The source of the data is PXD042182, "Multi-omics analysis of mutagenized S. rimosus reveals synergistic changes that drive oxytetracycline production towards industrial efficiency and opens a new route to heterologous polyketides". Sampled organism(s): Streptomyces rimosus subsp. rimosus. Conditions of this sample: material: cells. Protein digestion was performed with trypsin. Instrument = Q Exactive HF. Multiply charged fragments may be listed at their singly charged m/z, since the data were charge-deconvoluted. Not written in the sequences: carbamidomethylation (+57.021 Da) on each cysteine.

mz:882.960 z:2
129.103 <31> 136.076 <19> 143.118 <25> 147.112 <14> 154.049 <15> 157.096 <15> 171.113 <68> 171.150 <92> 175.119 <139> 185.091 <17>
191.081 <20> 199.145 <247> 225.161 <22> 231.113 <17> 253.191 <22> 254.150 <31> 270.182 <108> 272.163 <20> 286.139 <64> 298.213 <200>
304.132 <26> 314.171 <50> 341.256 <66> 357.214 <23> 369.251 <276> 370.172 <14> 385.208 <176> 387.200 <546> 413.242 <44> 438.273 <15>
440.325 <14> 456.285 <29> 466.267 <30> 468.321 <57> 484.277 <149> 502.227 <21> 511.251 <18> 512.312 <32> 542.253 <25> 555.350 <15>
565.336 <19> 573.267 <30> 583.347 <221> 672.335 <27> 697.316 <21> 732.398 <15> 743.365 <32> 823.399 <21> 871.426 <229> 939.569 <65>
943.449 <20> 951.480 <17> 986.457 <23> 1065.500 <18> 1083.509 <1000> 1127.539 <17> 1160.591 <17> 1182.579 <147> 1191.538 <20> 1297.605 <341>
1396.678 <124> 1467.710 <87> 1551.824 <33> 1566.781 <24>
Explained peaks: 143.118 -> int. VA-CO; 171.113 -> int. VA; 171.150 -> a2; 175.119 -> y1; 199.145 -> b2; 270.182 -> int. VVA; 286.139 -> int. AVD; 298.213 -> b3; 314.171 -> int. VDV; 341.256 -> a4; 369.251 -> b4; 370.172 -> y3-NH3; 385.208 -> int. VAVD; 387.200 -> y3; 440.325 -> a5; 468.321 -> b5; 502.227 -> y4; 511.251 -> int. PDGAAV; 542.253 -> y11^2+; 555.350 -> a6; 565.336 -> b6-H2O; 573.267 -> y5; 583.347 -> b6; 672.335 -> y6; 743.365 -> y7; 871.426 -> y9; 986.457 -> y10; 1065.500 -> y11-H2O; 1083.509 -> y11; 1182.579 -> y12; 1297.605 -> y13; 1396.678 -> y14; 1467.710 -> y15; 1566.781 -> y16
ID: VVVAVDVPDGAAVADPDR
Confidence: very high
Modifications: none
Cleavages seen: 14 of 17
Protein: Uncharacterized protein (SRIMR7_25230, A0ABY3Z5N5)
Residues: 74-91
Species: Streptomyces rimosus
Precursor neutral mass: 1763.905 Da
Stretches of unproven order: G10-A11, P16-D17